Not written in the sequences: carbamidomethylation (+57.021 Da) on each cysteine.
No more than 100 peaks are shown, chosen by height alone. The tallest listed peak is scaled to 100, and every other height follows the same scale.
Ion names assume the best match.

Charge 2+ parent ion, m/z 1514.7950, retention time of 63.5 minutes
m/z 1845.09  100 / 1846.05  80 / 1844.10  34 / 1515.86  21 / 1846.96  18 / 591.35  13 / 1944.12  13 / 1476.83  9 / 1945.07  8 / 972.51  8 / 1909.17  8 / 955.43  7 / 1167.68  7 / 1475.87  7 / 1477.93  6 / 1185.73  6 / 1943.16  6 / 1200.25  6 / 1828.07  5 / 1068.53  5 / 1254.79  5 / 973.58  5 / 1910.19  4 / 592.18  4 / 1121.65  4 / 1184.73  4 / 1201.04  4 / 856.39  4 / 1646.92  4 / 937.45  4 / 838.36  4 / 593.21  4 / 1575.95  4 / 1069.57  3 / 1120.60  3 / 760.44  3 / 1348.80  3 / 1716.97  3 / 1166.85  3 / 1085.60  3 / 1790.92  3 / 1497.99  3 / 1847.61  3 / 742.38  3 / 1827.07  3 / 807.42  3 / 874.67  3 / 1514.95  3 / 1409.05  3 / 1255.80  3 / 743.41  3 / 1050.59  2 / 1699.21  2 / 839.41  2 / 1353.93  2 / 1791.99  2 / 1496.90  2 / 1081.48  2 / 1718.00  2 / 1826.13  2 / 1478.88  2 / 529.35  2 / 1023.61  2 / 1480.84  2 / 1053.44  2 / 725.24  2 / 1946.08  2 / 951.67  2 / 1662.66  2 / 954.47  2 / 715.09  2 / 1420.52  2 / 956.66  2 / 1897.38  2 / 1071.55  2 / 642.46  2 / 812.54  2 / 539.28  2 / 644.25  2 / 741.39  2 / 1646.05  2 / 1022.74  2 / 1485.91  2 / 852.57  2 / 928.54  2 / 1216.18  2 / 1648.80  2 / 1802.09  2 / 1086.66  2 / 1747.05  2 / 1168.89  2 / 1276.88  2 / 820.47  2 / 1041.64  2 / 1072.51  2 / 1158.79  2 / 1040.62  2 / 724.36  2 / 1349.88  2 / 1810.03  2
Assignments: -
First choice: not identified

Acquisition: The biological material was derived from Cutibacterium granulosum DSM 20700. The digestion used trypsin. Instrument: Orbitrap Fusion Lumos; fragmentation: CID. Fragment masses are of low resolution, good to about 0.5 m/z.